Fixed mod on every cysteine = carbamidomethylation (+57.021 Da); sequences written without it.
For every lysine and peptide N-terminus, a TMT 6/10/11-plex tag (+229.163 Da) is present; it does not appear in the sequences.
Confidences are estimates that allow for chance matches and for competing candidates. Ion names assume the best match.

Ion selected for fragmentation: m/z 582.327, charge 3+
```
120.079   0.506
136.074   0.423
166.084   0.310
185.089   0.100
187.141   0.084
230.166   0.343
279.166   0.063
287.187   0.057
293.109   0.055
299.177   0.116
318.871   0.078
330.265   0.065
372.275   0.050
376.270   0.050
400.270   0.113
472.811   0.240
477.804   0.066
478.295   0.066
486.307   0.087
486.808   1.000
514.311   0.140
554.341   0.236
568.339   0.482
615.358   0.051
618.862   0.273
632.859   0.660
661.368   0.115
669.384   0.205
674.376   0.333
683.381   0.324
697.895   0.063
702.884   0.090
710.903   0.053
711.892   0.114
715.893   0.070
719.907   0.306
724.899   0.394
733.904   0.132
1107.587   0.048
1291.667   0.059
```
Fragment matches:
486.81	b(5) 2+
632.86	b(7) 2+
120.08	immonium F
568.34	b(6) 2+
136.07	immonium Y
724.90	b(9)-H2O 2+
230.17	cleaved tag
674.38	b(8)-H2O 2+
683.38	b(8) 2+
166.08	y(1)
514.31	b(3)
733.90	b(9) 2+
400.27	b(2)
478.30	b(5)-NH3 2+
477.80	b(5)-H2O 2+
279.17	y(2)
287.19	b(1)
293.11	internal-YE
615.36	b(4)
372.28	a(2)
Call: GINTKYETTIF (confident)
Elemental formula: C75[13C]8H131N15[15N]2O23; Theoretical neutral mass: 1743.9813 Da; Bonds covered: 10 of 10; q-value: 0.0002; Species: Mus musculus

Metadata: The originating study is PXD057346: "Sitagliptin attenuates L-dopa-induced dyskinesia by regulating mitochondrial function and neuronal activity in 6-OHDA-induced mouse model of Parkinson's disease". Biological source: Mus musculus. Recorded for this sample: run type: fraction series; material: striatum; mixed conditions: vehicle + L-dopa and sitagliptin + L-dopa; fraction: fraction 09. Cleaved with trypsin. Peptides were fragmented with HCD and the spectra were recorded on Orbitrap Exploris 240.